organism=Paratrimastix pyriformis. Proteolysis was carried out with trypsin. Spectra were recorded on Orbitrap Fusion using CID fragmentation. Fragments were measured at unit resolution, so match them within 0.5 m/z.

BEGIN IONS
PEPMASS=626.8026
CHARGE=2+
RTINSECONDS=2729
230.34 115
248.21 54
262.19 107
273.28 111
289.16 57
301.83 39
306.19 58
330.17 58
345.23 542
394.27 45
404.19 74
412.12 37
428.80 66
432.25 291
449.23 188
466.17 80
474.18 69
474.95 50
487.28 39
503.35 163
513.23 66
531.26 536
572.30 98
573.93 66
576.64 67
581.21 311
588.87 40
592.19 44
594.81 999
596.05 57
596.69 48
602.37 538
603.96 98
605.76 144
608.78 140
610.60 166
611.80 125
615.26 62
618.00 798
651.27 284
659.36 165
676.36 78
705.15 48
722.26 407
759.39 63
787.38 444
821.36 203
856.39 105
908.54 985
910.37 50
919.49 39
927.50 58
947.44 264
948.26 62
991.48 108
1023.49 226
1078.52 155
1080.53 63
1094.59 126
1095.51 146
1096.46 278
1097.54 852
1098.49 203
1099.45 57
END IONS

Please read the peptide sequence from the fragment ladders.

In neutral form, the 2+ precursor at m/z 626.8026 has a mass of 1251.591 Da.

y ladder (C-terminus first), start = water + proton (19.018):
y2 306.19: +287.17 = tentatively M + R, or T + W, order unknown
y3 466.17: +159.98 = C(+57.02)
y5 651.27: +185.10 = tentatively A + N, or G + Q, order unknown
y6 722.26: +70.99 = A
y7 821.36: +99.10 = V
y8 908.54: +87.18 = S
Step from the final y ion to the whole peptide (MH+): 344.06 = D with the terminal +229.16

b ladder as read from the N-terminus, with a proton (1.007) as the base:
b1 345.23: +344.22 = D with the terminal +229.16
b2 432.25: +87.02 = S
b3 531.26: +99.01 = V
b4 602.37: +71.11 = A
b5 659.36: +56.99 = G
b6 787.38: +128.02 = Q
b7 947.44: +160.06 = C(+57.02)
b8 1078.52: +131.08 = M
Step from the last b ion to MH+ less water: 156.07 = R

The spectrum is assigned to [TMT6plex]-DSVAGQC[Carbamidomethyl]MR, calculated mass 1251.590 Da.

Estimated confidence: 99%
Annotation: 289.16 y2-NH3, 306.19 y2, 345.23 b1, 404.19 a2, 432.25 b2, 449.23 y3-NH3, 466.17 y3, 503.35 a3, 513.23 b3-H2O, 531.26 b3, 602.37 b4, 618.00 parent-H2O²⁺, 651.27 y5, 659.36 b5, 722.26 y6, 759.39 a6, 787.38 b6, 821.36 y7, 908.54 y8, 919.49 a7, 947.44 b7, 948.26 b7 isotope, 1078.52 b8